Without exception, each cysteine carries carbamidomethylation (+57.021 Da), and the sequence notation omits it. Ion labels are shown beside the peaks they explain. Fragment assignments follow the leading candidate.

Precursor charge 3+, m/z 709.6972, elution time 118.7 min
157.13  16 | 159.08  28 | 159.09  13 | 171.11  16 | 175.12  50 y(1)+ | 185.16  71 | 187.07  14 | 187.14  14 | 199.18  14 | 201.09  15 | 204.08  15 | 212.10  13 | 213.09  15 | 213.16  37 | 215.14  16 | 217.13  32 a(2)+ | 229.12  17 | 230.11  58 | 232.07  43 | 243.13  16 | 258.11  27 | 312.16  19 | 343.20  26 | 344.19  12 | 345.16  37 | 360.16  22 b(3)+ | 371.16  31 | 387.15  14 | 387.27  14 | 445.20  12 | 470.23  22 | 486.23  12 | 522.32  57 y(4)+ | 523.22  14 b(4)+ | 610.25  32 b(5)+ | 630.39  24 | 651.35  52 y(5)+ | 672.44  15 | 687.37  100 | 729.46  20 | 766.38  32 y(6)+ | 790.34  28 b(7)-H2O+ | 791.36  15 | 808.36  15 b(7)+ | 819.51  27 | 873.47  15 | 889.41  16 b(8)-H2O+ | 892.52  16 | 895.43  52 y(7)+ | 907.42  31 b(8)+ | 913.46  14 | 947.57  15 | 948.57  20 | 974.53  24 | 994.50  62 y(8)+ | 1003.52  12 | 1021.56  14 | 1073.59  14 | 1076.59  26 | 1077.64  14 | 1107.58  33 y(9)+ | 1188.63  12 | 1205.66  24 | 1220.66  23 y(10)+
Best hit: PFDYSPTVLLVEDEPHIR, probability 0.98
Formula: C98H147N23O30
Explained intensity: 34%
Bond coverage: 12 of 17
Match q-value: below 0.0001
Protein's organism: Cupriavidus metallidurans

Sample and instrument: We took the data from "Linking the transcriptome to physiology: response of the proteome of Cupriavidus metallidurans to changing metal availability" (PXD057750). The sample originates from Cupriavidus metallidurans CH34. Experimental condition: medium: Tris-buffered mineral salt medium with sodium gluconate. Protein cleavage by trypsin. Instrument: Orbitrap Exploris 480 (fragmentation by HCD).